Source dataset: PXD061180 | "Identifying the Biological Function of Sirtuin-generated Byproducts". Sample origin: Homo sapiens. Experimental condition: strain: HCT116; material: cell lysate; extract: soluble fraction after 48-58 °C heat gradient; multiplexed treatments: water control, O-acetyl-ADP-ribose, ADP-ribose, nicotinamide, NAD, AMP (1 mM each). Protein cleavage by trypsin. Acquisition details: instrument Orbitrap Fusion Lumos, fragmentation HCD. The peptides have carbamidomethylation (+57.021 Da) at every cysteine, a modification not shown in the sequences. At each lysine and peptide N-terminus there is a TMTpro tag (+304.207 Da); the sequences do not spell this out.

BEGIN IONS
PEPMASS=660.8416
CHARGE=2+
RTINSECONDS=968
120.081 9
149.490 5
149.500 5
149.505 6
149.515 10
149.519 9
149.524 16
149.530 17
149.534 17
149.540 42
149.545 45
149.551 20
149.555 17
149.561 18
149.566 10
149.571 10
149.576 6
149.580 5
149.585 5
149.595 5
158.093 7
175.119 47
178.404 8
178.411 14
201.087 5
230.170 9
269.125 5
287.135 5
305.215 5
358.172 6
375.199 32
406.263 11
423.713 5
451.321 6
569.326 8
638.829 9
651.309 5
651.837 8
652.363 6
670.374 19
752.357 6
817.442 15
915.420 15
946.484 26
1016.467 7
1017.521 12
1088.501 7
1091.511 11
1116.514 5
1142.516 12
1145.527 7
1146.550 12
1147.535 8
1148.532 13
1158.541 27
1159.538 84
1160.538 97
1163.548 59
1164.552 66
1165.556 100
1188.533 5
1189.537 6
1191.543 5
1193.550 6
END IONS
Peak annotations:
mz,ion
175.119,y1 +R
375.199,y3 +AE
651.309,y5 +FE
752.357,y6 +T
915.420,y7 +Y
406.263,b1 +T
569.326,b2 +Y
670.374,b3 +T
817.442,b4 +F
946.484,b5 +E
1017.521,b6 +A
158.093,y1-NH3
287.135,y2-NH3
358.172,y3-NH3
652.363,b3-H2O
651.837,prec-H2O²⁺
120.081,immonium F
305.215,tag ion
Ranked matches:
1. TYTFEAER (high, 99%)
PTMs: only the fixed ones
Chemical formula: C53[13C]7H90N12[15N]2O19
Monoisotopic mass: 1319.6682 Da
Bond coverage: 7 of 7
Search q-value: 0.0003
Protein's organism: Homo sapiens
Precursor neutral mass: 1319.669 Da
Peptide ends: one end was not made by the enzyme